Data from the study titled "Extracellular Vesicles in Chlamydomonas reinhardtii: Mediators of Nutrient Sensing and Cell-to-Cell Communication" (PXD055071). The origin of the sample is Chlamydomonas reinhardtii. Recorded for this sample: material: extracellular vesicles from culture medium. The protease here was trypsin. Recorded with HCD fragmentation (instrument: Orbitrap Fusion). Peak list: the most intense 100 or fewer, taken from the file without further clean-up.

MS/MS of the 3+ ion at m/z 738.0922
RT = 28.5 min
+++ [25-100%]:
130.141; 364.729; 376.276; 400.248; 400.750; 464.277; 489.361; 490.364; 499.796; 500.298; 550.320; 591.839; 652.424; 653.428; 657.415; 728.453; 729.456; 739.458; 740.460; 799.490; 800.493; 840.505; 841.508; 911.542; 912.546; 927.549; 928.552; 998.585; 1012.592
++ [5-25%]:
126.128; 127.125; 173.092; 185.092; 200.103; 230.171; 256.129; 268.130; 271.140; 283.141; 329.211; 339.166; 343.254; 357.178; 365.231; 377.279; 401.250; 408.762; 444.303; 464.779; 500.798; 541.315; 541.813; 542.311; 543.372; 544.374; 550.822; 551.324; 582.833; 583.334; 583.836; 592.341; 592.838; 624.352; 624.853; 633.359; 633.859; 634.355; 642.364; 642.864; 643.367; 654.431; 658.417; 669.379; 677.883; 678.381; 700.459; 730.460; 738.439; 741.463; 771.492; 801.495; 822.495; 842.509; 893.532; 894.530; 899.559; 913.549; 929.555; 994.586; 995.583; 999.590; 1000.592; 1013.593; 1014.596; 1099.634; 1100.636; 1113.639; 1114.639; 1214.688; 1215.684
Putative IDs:
1. (tmt)-LTVNAAQATTTATSYLK(tmt), probability 0.99
Mods: a TMT 6/10/11-plex tag on the N-terminus and a TMT 6/10/11-plex tag on K17
Molecular formula: C92[13C]8H168N22[15N]2O31
Calculated monoisotopic mass: 2211.2516 Da
Backbone bonds with an ion: 15 of 16
Neutral mass: 2211.255 Da
Fragment ions:
- b6, 799.49
- y5, 840.51
- y2, 489.36
- y1, 376.28
- b5, 728.45
- y3, 652.42
- b7, 927.55
- b4, 657.42
- b6+i, 800.49
- reporter ion, 130.14
- y5+i, 841.51
- y6, 911.54
- b8, 998.59
- b5+i, 729.46
- b7+i, 928.55
- y7, 1012.59
- y3+i, 653.43
- y2+i, 490.36
- y6+i, 912.55
- b8+i, 999.59
- y7+i, 1013.59
- b4+i, 658.42
- internal-AQ, 200.10
- b9, 1099.63
- reporter ion, 127.13
- intact tag, 230.17
- y1+i, 377.28
- y8, 1113.64
- b3, 543.37
- y8+i, 1114.64
- b9+i, 1100.64
- b6+2i, 801.50
- y5+2i, 842.51
- y9, 1214.69
- b2, 444.30
- b7+2i, 929.56
- internal-AT, 173.09
- y9+i, 1215.68
- reporter ion, 126.13
- b5+2i, 730.46
- y6-H2O, 893.53
- y7+2i, 1014.60
- y7-H2O, 994.59
- b8+2i, 1000.59
- y6+2i, 913.55
- a5, 700.46
- a7, 899.56
- b1, 343.25
- internal-AAQ, 271.14
- b3+i, 544.37
- y7-H2O+i, 995.58
- y5-H2O, 822.50
- a6, 771.49
- y3+2i, 654.43
- y6-H2O+i, 894.53